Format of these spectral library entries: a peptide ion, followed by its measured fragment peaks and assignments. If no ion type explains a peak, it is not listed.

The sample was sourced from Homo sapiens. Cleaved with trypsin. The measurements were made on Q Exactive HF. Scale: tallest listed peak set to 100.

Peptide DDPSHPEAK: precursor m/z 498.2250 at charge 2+
110.072  37 = imm H
129.102  41 = y(1)-H2O+
147.113  27 = y(1)+
203.066  26 = a(2)+
218.149  35 = y(2)+
383.194  79 = y(7)++
444.245  100 = y(4)+
668.330  22 = y(6)+
765.388  35 = y(7)+
Assignment confidence: 0.99

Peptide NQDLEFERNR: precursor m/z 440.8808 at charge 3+
102.055  6 = imm E
120.081  18 = imm F
175.119  28 = y(1)+
223.135  14 = y(3)++
226.082  14 = b(2)-NH3+
287.658  6 = y(4)++
289.158  4 = y(2)+
361.190  65 = y(5)++
416.705  37 = y(6)-H2O++
425.711  45 = y(6)++
428.239  13 = y(3)-NH3+
482.254  100 = y(7)++
539.766  50 = y(8)++
557.277  6 = y(4)-NH3+
595.286  7 = y(9)-NH3++
704.343  15 = y(5)-NH3+
833.382  5 = y(6)-NH3+
Assignment confidence: 0.99

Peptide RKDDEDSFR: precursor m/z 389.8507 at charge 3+
102.055  27 = imm E
112.087  28 = imm R-NH3
120.081  36 = imm F
157.108  7 = y(1)-H2O+
158.092  10 = y(1)-NH3+
175.119  87 = y(1)+
191.613  19 = b(3)-H2O++
200.619  6 = b(3)++
249.126  11 = b(4)-H2O++
258.132  32 = b(4)++
305.161  6 = y(2)-NH3+
322.186  33 = y(2)+
382.221  6 = b(3)-H2O+
400.230  28 = b(3)+
409.220  100 = y(3)+
515.257  30 = b(4)+
524.247  67 = y(4)+
635.277  10 = y(5)-H2O+
653.289  21 = y(5)+
Assignment confidence: 0.99

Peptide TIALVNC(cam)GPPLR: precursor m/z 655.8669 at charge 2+
157.133  16 = int. IA-CO
175.120  22 = y(1)+
185.128  20 = int. IA
187.144  100 = a(2)+
215.139  42 = b(2)+
286.177  39 = b(3)+
539.329  10 = y(5)+
813.404  54 = y(7)+
912.469  49 = y(8)+
1025.546  21 = y(9)+
1096.583  67 = y(10)+
Assignment confidence: 0.99

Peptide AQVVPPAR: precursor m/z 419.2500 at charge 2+
158.092  14 = y(1)-NH3+
175.119  98 = y(1)+
183.076  31 = b(2)-NH3+
200.103  100 = b(2)+
220.633  10 = y(4)++
299.169  15 = b(3)+
440.260  79 = y(4)+
539.329  42 = y(5)+
638.401  78 = y(6)+
Assignment confidence: 0.99